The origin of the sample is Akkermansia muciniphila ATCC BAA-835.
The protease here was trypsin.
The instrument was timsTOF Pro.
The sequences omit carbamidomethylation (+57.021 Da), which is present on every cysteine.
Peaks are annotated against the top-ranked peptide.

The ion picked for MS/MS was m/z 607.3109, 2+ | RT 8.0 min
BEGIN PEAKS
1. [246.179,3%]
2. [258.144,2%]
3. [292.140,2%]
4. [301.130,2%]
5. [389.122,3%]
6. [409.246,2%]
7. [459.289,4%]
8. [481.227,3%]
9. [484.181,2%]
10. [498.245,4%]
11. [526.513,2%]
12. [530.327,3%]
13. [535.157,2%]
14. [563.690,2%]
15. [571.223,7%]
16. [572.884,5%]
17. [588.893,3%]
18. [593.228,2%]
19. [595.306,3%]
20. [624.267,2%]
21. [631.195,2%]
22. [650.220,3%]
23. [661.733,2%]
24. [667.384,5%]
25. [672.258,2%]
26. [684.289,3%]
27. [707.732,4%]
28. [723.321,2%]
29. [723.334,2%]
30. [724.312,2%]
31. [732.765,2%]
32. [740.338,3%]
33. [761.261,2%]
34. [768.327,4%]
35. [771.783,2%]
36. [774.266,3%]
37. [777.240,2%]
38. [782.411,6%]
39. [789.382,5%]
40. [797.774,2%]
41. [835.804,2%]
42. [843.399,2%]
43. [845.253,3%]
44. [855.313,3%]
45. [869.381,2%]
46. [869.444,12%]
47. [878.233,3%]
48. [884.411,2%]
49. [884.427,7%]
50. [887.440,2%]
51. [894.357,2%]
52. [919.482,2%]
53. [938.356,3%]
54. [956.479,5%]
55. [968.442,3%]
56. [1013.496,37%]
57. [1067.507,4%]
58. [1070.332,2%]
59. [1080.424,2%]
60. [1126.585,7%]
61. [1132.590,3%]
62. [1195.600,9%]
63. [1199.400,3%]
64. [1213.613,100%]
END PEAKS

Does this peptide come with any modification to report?
Yes, record deamidation on N6.

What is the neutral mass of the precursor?
It comes to 1212.607 Da, via (m/z − 1.00728) × 2.

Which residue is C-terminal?
K (lysine).

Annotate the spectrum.
246.18 [y2] | 459.29 [y4] | 530.33 [y5] | 667.38 [y6] | 782.41 [y7] | 869.44 [y8] | 956.48 [y9] | 1013.50 [y10] | 1126.59 [y11] | 258.14 [b3] | 684.29 [b7] | 869.38 [b9] | 968.44 [b10] | 1067.51 [b11] | 498.25 [y10-H2O^2] | 1213.61 [precursor]

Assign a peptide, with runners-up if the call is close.
SLGSSN(deam)HANVVK (high, 99%)

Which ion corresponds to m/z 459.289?
m/z 459.289, ion y4, the last 4 residues (NVVK), charge 1+.

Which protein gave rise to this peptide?
Small ribosomal subunit protein uS5 (rpsE, B2UQM7), residues 123 to 134.